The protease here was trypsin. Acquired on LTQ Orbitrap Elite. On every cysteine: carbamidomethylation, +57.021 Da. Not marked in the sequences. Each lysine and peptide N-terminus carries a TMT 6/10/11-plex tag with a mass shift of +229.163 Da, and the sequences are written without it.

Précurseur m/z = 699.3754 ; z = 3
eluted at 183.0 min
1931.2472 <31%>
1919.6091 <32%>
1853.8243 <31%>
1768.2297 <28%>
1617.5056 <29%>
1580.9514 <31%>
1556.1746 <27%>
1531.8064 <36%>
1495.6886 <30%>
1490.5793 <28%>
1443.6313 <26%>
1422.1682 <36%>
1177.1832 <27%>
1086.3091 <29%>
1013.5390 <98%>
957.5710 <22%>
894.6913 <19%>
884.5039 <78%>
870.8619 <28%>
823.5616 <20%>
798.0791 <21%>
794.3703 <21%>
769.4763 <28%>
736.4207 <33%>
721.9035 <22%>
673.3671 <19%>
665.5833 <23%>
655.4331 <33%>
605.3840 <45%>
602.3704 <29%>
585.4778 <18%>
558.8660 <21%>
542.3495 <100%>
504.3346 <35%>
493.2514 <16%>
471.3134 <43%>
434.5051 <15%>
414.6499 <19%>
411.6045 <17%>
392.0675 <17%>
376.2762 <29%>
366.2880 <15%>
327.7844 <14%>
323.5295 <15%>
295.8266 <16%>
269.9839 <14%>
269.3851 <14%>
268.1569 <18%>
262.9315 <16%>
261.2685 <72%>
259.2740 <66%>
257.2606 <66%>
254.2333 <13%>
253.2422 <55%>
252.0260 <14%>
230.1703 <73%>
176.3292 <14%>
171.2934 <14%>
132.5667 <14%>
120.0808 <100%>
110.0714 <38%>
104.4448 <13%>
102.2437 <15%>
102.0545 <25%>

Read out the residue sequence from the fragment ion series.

The precursor has m/z 699.3754 and charge 3+, which gives a neutral mass of 2095.104 Da.

y ladder, read from the C-terminal end, beginning with water plus a proton (19.018):
y1 376.2762: +357.2584 = K(+229.16)
y2 504.3346: +128.0584 = Q
y3 605.3840: +101.0494 = T
y4 736.4207: +131.0367 = M
Last y -> MH+ (whole peptide): 1359.69 = a gap, left open

b-ion ladder, read starting at the N-terminus, from a single proton (1.007):
b2 471.3134: +470.3061 = a gap that may be L/I + Q, after taking off the terminal +229.16 (this step gives no order)
b3 542.3495: +71.0361 = A
b4 655.4331: +113.0836 = L/I
b5 769.4763: +114.0432 = N
b6 884.5039: +115.0276 = D
b7 1013.5390: +129.0351 = E

From b 1013.5390, y 736.4207 and the neutral mass: 347.16 = a gap, left open

Partial sequence: [470.3061]ALNDE[347.16]MTQK. Any L could be I.

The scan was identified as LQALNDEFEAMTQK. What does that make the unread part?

470.3061 = [TMT6plex]-LQ (calculated 470.306)
347.16 = FEA (calculated 347.148)
The whole peptide comes to 2095.103 Da, against 2095.104 measured.

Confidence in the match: very strong, 99%
Fragment annotation: y1 at 376.2762; y2 at 504.3346; y3 at 605.3840; y4 at 736.4207; b2 at 471.3134; b3 at 542.3495; b4 at 655.4331; b5 at 769.4763; b6 at 884.5039; b7 at 1013.5390; imm(E) at 102.0545; imm(F) at 120.0808; whole tag at 230.1703